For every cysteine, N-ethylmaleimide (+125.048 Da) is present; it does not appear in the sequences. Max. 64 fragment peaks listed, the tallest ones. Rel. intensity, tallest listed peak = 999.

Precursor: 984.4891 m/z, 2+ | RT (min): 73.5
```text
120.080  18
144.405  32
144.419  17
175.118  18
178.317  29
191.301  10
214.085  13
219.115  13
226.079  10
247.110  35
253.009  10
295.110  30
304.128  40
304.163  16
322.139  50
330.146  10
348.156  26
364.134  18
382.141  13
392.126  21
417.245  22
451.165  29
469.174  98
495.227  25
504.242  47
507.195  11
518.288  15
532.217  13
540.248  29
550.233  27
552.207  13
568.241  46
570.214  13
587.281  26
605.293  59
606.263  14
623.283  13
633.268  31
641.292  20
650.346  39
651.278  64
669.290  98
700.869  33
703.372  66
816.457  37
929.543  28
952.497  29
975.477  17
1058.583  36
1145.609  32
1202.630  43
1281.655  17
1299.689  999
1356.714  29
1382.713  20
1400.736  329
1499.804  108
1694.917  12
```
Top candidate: SSFM[Oxidation]VTPGSELINATIER - 0.99
Modifications: oxidation on M4
Monoisotopic mass: 1966.9670 Da
Share of listed intensity explained: 89%
Bonds covered: 14 of 17
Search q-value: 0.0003
Precursor neutral mass: 1966.964 Da
Assigned peaks: y1 at 175.118; y2 at 304.163; y3 at 417.245; y4 at 518.288; y6 at 703.372; y7 at 816.457; y8 at 929.543; y9 at 1058.583; y10 at 1145.609; y11 at 1202.630; y12 at 1299.689; y12 2+ at 650.346; y13 at 1400.736; y13 2+ at 700.869; y14 at 1499.804; b3 at 322.139; b4 at 469.174; b5 at 568.241; b6 at 669.290; y13-H2O at 1382.713; b3-H2O at 304.128; b4-H2O at 451.165; b5-CH4SO at 504.242; b5-H2O at 550.233; b6-CH4SO at 605.293; b6-H2O at 651.278; a5 at 540.248; a6 at 641.292; p-CH4SO 2+ at 952.497; p-H2O 2+ at 975.477; internal M[Oxidation]V-CO at 219.115; internal M[Oxidation]V at 247.110; internal FM[Oxidation] at 295.110; internal M[Oxidation]VT-H2O at 330.146; internal M[Oxidation]VT at 348.156; internal SFM[Oxidation]-H2O at 364.134; internal SFM[Oxidation] at 382.141; internal FM[Oxidation]VT at 495.227; immonium F at 120.080

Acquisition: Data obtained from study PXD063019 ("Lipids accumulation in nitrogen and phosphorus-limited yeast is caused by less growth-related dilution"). The study's record names Yarrowia lipolytica and Rhodotorula toruloides. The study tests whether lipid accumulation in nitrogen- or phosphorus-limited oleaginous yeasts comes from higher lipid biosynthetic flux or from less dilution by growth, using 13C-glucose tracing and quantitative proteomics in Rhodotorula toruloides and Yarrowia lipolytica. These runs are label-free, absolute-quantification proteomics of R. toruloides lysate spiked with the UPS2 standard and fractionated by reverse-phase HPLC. Conditions of this sample: strain: IFO0880; material: cells; method: label-free data-dependent acquisition, Orbitrap Fusion Lumos. Protein digestion was performed with trypsin. The fragments were produced by HCD.